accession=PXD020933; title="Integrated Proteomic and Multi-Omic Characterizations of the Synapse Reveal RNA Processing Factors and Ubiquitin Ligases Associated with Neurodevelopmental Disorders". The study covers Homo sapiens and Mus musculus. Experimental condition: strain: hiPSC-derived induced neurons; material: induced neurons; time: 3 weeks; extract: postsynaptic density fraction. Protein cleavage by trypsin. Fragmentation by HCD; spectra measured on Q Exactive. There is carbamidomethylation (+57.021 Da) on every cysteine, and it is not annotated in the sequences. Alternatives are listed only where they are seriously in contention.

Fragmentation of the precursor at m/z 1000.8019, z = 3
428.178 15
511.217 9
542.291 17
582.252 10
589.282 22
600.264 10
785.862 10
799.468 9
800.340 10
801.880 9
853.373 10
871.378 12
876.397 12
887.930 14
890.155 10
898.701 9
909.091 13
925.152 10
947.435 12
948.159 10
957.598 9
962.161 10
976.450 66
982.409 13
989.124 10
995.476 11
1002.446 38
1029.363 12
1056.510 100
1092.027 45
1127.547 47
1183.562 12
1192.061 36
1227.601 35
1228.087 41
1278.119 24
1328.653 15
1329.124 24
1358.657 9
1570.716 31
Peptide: GEGTTTAEAAPATGSKPDEPGKAGETPSEEK
Probability correct: 90%
Precursor error: -0.2 ppm | Explained intensity: 58% | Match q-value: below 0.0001 | Protein match: Neuromodulin (GAP43, P17677) | Location: 82-112 | Species: Homo sapiens | Precursor neutral mass: 2999.384 Da | Stretches of unproven order: G1-T4, P11-K16, P17-D18, E19-K22, G24-T26, P27-K31
Annotation: 428.178: b5-18, 542.291: PATGSK internal, 589.282: y5, 600.264: b7-18, 785.862: y15^2, 800.340: b9-18, 871.378: b10-18, 876.397: y8, 947.435: y9, 1056.510: y21^2, 1092.027: y22^2, 1127.547: y23^2, 1183.562: y24-17^2, 1192.061: y24^2, 1227.601: y25^2, 1278.119: y26^2, 1328.653: y27^2, 1358.657: y13, 1570.716: y15